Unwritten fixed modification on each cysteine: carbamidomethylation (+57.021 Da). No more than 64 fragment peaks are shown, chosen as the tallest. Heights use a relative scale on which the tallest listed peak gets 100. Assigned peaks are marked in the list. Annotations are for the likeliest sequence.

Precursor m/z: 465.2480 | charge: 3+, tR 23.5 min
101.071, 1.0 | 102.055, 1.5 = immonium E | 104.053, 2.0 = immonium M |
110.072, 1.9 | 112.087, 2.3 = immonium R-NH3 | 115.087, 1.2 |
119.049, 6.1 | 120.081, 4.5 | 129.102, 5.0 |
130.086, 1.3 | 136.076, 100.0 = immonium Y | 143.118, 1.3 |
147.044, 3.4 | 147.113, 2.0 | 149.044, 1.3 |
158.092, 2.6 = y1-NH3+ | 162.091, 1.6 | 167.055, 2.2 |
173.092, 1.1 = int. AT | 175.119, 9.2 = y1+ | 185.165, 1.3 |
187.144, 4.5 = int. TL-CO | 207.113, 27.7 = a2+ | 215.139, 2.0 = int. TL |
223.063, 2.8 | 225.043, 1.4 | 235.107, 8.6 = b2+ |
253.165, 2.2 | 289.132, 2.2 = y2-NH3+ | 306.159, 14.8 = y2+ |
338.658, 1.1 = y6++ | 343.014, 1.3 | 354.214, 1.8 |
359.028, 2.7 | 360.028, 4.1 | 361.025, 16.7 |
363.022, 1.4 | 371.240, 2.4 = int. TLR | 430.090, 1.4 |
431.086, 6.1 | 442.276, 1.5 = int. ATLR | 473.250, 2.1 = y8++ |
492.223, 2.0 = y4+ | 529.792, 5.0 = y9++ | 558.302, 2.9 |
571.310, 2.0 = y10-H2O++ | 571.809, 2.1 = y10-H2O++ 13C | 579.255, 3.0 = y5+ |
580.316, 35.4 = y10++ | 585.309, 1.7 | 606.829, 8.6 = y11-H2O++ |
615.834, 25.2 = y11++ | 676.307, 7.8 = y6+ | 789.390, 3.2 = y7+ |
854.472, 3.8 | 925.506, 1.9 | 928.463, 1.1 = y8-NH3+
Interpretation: YATLRLPSGEMR
Probability correct: 0.99
Modifications: none
Molecular formula: C60H100N18O18S
Monoisotopic mass: 1392.7184 Da
Matched intensity: 76%
Bond coverage: 10 of 11
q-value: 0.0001
Species: Roseburia intestinalis
Measured neutral mass: 1392.722 Da

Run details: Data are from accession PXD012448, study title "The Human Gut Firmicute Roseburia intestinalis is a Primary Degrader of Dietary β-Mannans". The sample was sourced from Roseburia intestinalis L1-82. Proteolysis: trypsin. Mass spectrometer Q Exactive, fragmentation HCD.